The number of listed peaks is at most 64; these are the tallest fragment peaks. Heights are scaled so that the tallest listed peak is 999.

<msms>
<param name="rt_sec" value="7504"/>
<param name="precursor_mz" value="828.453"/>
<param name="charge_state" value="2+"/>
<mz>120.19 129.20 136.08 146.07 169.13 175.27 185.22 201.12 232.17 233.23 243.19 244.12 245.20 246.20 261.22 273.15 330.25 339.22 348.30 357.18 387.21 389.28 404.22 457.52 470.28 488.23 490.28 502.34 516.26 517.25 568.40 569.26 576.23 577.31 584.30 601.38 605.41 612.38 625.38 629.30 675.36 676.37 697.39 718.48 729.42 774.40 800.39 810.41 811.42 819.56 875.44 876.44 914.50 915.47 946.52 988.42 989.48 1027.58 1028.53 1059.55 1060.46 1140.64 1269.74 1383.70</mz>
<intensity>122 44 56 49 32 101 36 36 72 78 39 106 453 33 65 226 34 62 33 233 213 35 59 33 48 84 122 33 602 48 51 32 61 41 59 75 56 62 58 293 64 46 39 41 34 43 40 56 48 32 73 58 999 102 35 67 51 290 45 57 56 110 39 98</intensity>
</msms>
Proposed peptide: [Delta:H(2)C(2)]-FVNELLPVIDSLDR [fairly high]
Mods: an acetaldehyde adduct on the N-terminus | Theoretical neutral mass: 1654.8930 Da | Backbone bonds with an ion: 9 of 13 | Measured neutral mass: 1654.891 Da
Peak annotations: y8 at 914.50 | b4 at 516.26 | a2 at 245.20 | b5 at 629.30 | y9 at 1027.58 | b2 at 273.15 | b3 at 387.21 | imm(F) at 120.19 | y4 at 490.28 | y10 at 1140.64 | y8+i at 915.47 | y1 at 175.27 | y12 at 1383.70 | a4 at 488.23 | a5 at 601.38 | b5-NH3 at 612.38 | y5 at 605.41 | a1 at 146.07 | b4+i at 517.25 | y9+i at 1028.53 | y6 at 718.48 | y7-NH3 at 800.39 | y11 at 1269.74 | prec-H2O^2 at 819.56

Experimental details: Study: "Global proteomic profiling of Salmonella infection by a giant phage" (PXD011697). Digestion enzyme: trypsin. The instrument in this experiment was Orbitrap Fusion Lumos. Fragment masses are of low resolution, good to about 0.5 m/z.